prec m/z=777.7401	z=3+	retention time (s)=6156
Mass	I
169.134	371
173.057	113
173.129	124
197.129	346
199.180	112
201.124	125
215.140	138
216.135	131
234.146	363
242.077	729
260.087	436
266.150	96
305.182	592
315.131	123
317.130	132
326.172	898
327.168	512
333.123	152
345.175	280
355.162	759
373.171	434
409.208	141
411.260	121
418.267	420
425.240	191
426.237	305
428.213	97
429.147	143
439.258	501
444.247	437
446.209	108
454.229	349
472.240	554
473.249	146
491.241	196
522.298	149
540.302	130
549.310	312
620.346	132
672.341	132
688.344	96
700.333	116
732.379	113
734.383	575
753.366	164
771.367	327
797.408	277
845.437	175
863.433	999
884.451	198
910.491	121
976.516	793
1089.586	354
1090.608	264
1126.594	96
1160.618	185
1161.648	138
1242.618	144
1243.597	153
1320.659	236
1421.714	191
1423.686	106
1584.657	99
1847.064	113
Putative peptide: N[Deamidated]GSIVPVEITC[Carbamidomethyl]ALLENAMIASK
Estimated confidence: 98%
Molecular formula: C100H171N25O34S2
Calculated monoisotopic mass: 2330.1862 Da
Precursor mass error: +5.3 ppm
Explained intensity: 77%
Backbone bonds with an ion: 17 of 21
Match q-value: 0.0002
Order taken from the database: N1-G2, P6-E8, S21-K22
Labelled peaks:
internal VP-CO 169.134
b2 173.057
internal VP 197.129
y4-NH3²⁺ 201.124
internal IT 215.140
y2-H2O 216.135
y2 234.146
b3-H2O 242.077
b3 260.087
y5-H2O²⁺ 266.150
y3 305.182
internal ENA 315.131
internal NAM 317.130
internal PVE 326.172
internal TC[Carbamidomethyl]A 333.123
a4 345.175
b4-H2O 355.162
b4 373.171
y4 418.267
internal VPVE 425.240
internal LENA 428.213
internal PVEI 439.258
a5 444.247
internal ITC[Carbamidomethyl]A 446.209
b5-H2O 454.229
b5 472.240
internal PVEIT 540.302
y5 549.310
y6 620.346
internal PVEITC[Carbamidomethyl] 700.333
y7 734.383
b8 797.408
y8 863.433
b9 910.491
y9 976.516
y10 1089.586
y11 1160.618
b12 1242.618
y12 1320.659
y13 1421.714

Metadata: The digesting enzyme was trypsin. MS/MS fragmentation: HCD.